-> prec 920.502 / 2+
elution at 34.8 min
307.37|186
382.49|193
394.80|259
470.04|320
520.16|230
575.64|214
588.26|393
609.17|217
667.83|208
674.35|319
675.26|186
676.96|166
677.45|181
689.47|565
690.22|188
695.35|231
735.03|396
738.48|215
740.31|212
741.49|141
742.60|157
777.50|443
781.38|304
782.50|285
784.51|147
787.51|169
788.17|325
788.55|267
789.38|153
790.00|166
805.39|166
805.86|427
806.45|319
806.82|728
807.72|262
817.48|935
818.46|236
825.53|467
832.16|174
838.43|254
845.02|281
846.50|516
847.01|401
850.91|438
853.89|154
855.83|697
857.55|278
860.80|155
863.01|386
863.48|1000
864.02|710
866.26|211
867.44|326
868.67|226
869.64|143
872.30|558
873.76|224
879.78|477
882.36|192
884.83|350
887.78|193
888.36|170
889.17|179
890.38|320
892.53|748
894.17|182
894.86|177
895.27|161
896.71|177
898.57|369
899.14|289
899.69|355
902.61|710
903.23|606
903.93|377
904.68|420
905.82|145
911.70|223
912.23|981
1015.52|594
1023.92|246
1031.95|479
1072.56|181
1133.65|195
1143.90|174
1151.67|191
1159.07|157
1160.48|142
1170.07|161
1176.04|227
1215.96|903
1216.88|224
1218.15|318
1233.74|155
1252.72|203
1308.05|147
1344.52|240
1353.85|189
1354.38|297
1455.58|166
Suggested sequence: ITSSVHSIVVQTPSGTAR [high]
Modified residues: none
Molecular formula: C78H134N24O27
Theoretical neutral mass: 1838.9850 Da
Explained intensity: 19%
Cleavages seen: 7 of 17
Precursor neutral mass: 1838.989 Da
Order taken from the database: T2-V5, S7-I8, P13-R18
Fragment annotation: y_6 at 588.26 | y_7 at 689.47 | y_8 at 817.48 | y_10 at 1015.52 | y_12 at 1215.96 | y_13(2+) at 676.96 | y_17(2+) at 864.02 | b_8 at 825.53 | b_11 at 1151.67 | b_12 at 1252.72 | b_11-18 at 1133.65 | p-18(2+) at 911.70 | y_8 M+1 at 818.46 | y_12 M+1 at 1216.88

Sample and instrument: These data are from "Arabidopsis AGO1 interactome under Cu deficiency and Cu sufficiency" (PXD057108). Taxonomy: Arabidopsis thaliana. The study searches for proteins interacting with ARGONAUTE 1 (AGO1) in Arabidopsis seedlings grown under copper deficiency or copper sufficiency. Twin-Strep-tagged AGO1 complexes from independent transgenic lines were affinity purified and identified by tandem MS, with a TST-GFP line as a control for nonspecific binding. The proteins had been digested by trypsin. Tandem mass spectra were obtained on Orbitrap Fusion by means of CID fragmentation. The fragment scans are low resolution (about ±0.5 m/z).